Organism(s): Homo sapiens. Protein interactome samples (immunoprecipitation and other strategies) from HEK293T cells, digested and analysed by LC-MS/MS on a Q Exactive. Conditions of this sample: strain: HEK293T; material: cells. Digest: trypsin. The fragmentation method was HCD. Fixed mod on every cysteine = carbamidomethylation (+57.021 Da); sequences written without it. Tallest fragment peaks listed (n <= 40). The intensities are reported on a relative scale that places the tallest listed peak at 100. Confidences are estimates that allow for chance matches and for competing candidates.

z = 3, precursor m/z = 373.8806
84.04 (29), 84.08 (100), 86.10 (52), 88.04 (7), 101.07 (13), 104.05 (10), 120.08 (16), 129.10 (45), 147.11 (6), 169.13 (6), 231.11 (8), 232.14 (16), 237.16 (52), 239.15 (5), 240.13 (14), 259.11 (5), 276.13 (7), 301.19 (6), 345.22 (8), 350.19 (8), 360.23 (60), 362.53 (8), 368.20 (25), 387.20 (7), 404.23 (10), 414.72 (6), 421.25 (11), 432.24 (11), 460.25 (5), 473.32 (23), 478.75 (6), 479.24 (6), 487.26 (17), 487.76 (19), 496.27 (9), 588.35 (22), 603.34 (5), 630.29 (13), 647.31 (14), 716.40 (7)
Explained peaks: 84.04 -> immonium Q-17 | 84.08 -> immonium K-17 | 86.10 -> immonium L/I | 88.04 -> immonium D | 101.07 -> immonium Q | 120.08 -> b2-18^2+ | 129.10 -> y1-18 | 147.11 -> y1 | 237.16 -> y4^2+ | 239.15 -> b2-18 | 240.13 -> b2-17 | 276.13 -> int QF | 350.19 -> y6-17^2+ | 360.23 -> y3 | 368.20 -> prec-17^3+ | 387.20 -> b3-17 | 404.23 -> b3 | 432.24 -> y7^2+ | 473.32 -> y4 | 478.75 -> b8-17^2+ | 487.26 -> b8^2+ | 487.76 -> y8-17^2+ | 496.27 -> y8^2+ | 588.35 -> y5 | 630.29 -> b5-17 | 647.31 -> b5 | 716.40 -> y6
Likeliest peptide: KQFQDLGRK
Certainty: firm, 99%
Formula: C49H82N16O14
Calculated monoisotopic mass: 1118.6196 Da
Bonds covered: 7 of 8
Source protein: Probable ATP-dependent RNA helicase DDX23 (DDX23, Q9BUQ8)
Location: 196-204
Observed mass: 1118.620 Da
Order not fixed by the main ion series: G7-R8